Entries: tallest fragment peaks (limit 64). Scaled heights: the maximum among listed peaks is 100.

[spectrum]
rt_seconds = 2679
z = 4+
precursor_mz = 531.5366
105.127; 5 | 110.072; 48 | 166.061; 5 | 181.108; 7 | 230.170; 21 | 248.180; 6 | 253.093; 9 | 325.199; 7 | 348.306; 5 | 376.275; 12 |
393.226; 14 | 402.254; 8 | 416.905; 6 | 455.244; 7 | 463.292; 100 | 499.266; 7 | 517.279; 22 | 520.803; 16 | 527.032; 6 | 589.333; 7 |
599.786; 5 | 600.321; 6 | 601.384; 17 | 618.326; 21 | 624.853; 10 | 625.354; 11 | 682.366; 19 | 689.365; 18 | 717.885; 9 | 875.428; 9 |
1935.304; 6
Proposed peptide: (tmt)-ATDTAADAHDPARPGAK(tmt)
Reliability: 99%
PTMs: a TMT 6/10/11-plex tag on the N-terminus and a TMT 6/10/11-plex tag on K17
Precursor error: +0.0 ppm
Bonds covered: 11 of 16
From protein: Alpha-2-macroglobulin (A2M, Q7SIH1)
Organism: Bos taurus
Specificity: one end was not made by the enzyme
Fragment matches:
  110.072 imm H
  230.170 tag ion
  253.093 int HD
  325.199 int PAR
  376.275 y1
  393.226 y9+++
  402.254 b2
  416.905 y10+++
  455.244 y11+++
  463.292 y7++
  499.266 b3-H2O
  517.279 b3
  520.803 y8++
  527.032 p-H2O++++
  589.333 y9++
  599.786 b10++
  600.321 b4-H2O
  601.384 y4
  618.326 b4
  624.853 y10++
  625.354 y10++ iso1
  682.366 y11++
  689.365 b5
  717.885 y12++
  875.428 b7

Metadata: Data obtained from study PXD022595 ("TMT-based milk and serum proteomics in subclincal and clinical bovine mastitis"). The analysed material came from Bos taurus. Sample details: material: serum. Proteins were subjected to digestion with trypsin. Instrument: Q Exactive.